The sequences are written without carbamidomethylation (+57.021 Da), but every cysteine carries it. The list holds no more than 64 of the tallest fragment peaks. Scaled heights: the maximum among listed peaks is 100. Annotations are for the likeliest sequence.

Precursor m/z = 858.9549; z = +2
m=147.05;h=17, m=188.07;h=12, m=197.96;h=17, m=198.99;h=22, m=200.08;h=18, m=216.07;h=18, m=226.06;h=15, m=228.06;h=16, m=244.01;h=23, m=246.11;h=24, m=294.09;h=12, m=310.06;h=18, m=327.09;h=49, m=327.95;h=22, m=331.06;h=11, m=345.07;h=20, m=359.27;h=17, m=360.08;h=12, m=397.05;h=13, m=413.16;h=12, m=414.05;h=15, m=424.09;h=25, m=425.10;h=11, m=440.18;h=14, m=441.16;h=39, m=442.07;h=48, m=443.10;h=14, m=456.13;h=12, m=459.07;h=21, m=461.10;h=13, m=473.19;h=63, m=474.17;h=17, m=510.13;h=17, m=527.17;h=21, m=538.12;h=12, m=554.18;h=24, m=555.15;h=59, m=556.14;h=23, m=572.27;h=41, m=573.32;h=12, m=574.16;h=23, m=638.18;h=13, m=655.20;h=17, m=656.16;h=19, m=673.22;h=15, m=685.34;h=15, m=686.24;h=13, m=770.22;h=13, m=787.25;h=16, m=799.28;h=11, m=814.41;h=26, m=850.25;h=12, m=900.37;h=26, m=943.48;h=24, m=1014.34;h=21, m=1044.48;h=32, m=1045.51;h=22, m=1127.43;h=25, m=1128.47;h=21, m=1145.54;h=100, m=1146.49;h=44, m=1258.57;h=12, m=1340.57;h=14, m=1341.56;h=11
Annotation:
mz,ion
147.05,y1 +K
246.11,y2 +V
359.27,y3 +I
473.19,y4 +N
572.27,y5 +V
685.34,y6 +L
814.41,y7 +E
943.48,y8 +E
1044.48,y9 +T
1145.54,y10 +T
1258.57,y11 +I
216.07,b2 +QS
345.07,b3 +E
459.07,b4 +N
673.22,b6 +IT
228.06,y2-H2O
197.96,b2-H2O
198.99,b2-NH3
327.09,b3-H2O
441.16,b4-H2O
442.07,b4-NH3
554.18,b5-H2O
555.15,b5-NH3
655.20,b6-H2O
656.16,b6-NH3
1014.34,b9-H2O
1127.43,b10-H2O
1340.57,b12-H2O
188.07,a2
443.10,b4-NH3 isotope
474.17,y4 isotope
556.14,b5-NH3 isotope
573.32,y5 isotope
1045.51,y9 isotope
1128.47,b10-H2O isotope
1146.49,y10 isotope
Proposed peptides:
- QSENITTEELVNIVK: almost certain
Formula: C73H125N19O28; Theoretical neutral mass: 1715.8941 Da; Mass error: +0.6 ppm; Matched intensity: 69%; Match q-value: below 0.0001; Taxon: Trichodesmium erythraeum; Order not fixed by the main ion series: Q1-S2

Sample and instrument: The biological source of the sample is Trichodesmium erythraeum IMS101. Sample conditions: strain: IMS101. Digestion protease: trypsin. Data acquired on Orbitrap Fusion. Fragment tolerance: 0.5 m/z.